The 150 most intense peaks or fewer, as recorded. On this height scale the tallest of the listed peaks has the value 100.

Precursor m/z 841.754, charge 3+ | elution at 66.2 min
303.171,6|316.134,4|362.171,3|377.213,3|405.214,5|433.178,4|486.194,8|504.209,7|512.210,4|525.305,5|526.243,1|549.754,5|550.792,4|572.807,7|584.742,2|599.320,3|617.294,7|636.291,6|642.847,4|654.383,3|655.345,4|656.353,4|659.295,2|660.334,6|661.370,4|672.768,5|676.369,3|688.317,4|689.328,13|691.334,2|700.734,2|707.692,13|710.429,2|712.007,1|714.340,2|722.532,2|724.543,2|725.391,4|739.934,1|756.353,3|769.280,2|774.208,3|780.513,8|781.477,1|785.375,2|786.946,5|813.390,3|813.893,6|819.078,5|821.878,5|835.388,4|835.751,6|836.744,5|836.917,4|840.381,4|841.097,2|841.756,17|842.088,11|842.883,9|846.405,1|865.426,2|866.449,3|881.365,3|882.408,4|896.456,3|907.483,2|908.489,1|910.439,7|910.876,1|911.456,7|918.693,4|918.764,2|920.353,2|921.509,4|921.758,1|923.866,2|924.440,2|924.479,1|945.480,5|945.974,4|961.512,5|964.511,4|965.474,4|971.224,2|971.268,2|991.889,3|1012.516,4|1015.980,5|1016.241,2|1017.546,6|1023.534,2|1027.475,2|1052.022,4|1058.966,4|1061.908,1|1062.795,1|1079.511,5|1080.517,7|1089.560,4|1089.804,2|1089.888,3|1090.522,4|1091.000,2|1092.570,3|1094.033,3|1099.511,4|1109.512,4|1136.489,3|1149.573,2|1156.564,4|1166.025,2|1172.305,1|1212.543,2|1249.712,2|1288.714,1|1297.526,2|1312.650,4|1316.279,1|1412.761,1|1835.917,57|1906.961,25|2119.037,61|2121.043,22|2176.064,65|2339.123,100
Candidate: ALYGPDAPIADKVNALEQMTDYK
Confidence: fairly high
Close rivals: none
Modifications: none | Formula: C112H175N27O37S | Cleavages seen: 11 of 22 | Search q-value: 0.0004 | Residues whose order the peaks leave open: A1-L2, P5-D6, A10-V13, L16-M19, T20-K23
Fragment assignments: 405.21 b4, 525.31 internal PIADK, 526.24 y4, 549.75 y9++, 617.29 b6, 656.35 b13++, 660.33 a7, 688.32 b7, 785.38 b8, 813.39 y14++, 835.75 prec-H2O+++, 841.76 prec+++, 842.09 prec+++ M+1, 945.48 y17-NH3++, 945.97 y17-NH3++ M+1, 1027.48 y8, 1079.51 y20-H2O++, 1080.52 y9-H2O, 1212.54 y10, 1835.92 y16, 1906.96 y17, 2119.04 y19, 2176.06 y20, 2339.12 y21

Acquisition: The origin of the sample is Chlamydomonas reinhardtii. The sample: material: purified mitochondria; extract: immunoprecipitation eluate. Protein cleavage by trypsin. Source instrument: Q Exactive.